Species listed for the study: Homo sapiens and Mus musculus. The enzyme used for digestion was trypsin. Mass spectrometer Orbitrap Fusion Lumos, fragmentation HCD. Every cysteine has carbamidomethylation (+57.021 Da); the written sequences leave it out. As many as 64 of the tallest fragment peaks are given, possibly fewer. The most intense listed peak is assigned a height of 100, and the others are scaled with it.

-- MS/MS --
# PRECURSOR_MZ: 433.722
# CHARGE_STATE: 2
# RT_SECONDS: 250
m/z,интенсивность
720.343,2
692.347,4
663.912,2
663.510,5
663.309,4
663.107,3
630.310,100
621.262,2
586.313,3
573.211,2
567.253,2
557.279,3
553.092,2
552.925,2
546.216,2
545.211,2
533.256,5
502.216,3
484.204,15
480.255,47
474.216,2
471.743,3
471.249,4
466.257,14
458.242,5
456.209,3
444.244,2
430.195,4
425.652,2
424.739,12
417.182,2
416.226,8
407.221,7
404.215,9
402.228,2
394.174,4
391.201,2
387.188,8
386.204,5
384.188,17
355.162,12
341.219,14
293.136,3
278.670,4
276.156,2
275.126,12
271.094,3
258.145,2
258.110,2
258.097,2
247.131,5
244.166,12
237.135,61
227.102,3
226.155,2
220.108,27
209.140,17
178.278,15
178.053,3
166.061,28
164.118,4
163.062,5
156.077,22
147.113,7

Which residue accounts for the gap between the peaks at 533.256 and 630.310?
That is a gap of 97.054, so it matches proline (P) (residue mass 97.053).

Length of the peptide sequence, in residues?
Its length is 7 residues.

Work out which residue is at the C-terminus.
Lysine, symbol K.

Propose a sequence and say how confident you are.
VHPEQEK, 0.99

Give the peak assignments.
147.113 -> y1, 209.140 -> a2, 237.135 -> b2, 258.145 -> y2-H2O, 276.156 -> y2, 355.162 -> internal-PEQ, 384.188 -> y6 2+, 386.204 -> y3-H2O, 387.188 -> y3-NH3, 404.215 -> y3, 484.204 -> internal-PEQE, 533.256 -> y4, 630.310 -> y5